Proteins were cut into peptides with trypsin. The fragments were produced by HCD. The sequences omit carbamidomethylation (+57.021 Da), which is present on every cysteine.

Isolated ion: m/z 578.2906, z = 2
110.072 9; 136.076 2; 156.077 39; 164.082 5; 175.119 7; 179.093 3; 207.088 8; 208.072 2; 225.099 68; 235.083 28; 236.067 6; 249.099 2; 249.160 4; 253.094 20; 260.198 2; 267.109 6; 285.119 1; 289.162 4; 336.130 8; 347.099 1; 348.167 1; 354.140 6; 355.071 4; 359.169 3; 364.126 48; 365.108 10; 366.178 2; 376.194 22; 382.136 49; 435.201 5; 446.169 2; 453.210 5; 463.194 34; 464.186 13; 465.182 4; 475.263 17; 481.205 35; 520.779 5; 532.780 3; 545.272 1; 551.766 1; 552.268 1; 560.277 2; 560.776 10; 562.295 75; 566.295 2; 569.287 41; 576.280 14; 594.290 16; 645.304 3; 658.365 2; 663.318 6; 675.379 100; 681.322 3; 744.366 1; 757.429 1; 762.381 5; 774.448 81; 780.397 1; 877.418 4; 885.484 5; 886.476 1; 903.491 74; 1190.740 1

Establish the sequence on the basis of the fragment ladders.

Precursor record: m/z 578.2906 | charge 2+ | neutral mass 1154.567 Da.

y ladder, starting at 19.018 for water plus a proton, read from the C-terminus:
y1 175.119: +156.101 = R
y2 289.162: +114.043 = N
y3 376.194: +87.032 = S
y4 475.263: +99.069 = V
y5 562.295: +87.032 = S
y6 675.379: +113.084 = L/I
y7 774.448: +99.069 = V
y8 903.491: +129.043 = E
Between the last y ion and the whole peptide (MH+): 252.08 = tentatively D + H, order unknown

Here is the b series, read from the N-terminus and starting from a proton (1.007):
b2 253.094: +252.087 = tentatively D + H, order unknown
b3 382.136: +129.042 = E
b4 481.205: +99.069 = V
b5 594.290: +113.085 = L/I
b6 681.322: +87.032 = S
b7 780.397: +99.075 = V
Delta (MH+ - H2O - last b): 357.17 = unidentified residues

These singly charged ions give only part of the sequence: <252.087>EVLSVSNR. L = Leu or Ile.

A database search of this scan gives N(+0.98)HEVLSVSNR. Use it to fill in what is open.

N(+0.98)H weighs 252.086, for the gap of 252.087.
Whole peptide: calculated 1154.568 Da, measured 1154.567.

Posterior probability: 0.99
Fragment assignments: 110.072 -> H immonium; 175.119 -> y1; 225.099 -> a2; 235.083 -> b2-H2O; 236.067 -> b2-NH3; 249.099 -> int. HE-H2O; 253.094 -> b2; 267.109 -> int. HE; 289.162 -> y2; 348.167 -> int. HEV-H2O; 354.140 -> a3; 359.169 -> y3-NH3; 364.126 -> b3-H2O; 365.108 -> b3-NH3; 366.178 -> int. HEV; 376.194 -> y3; 382.136 -> b3; 453.210 -> a4; 463.194 -> b4-H2O; 475.263 -> y4; 481.205 -> b4; 520.779 -> y9^2; 545.272 -> y5-NH3; 562.295 -> y5; 566.295 -> a5; 569.287 -> precursor-H2O^2; 576.280 -> b5-H2O; 594.290 -> b5; 675.379 -> y6; 681.322 -> b6; 757.429 -> y7-NH3; 762.381 -> b7-H2O; 774.448 -> y7; 780.397 -> b7; 885.484 -> y8-H2O; 903.491 -> y8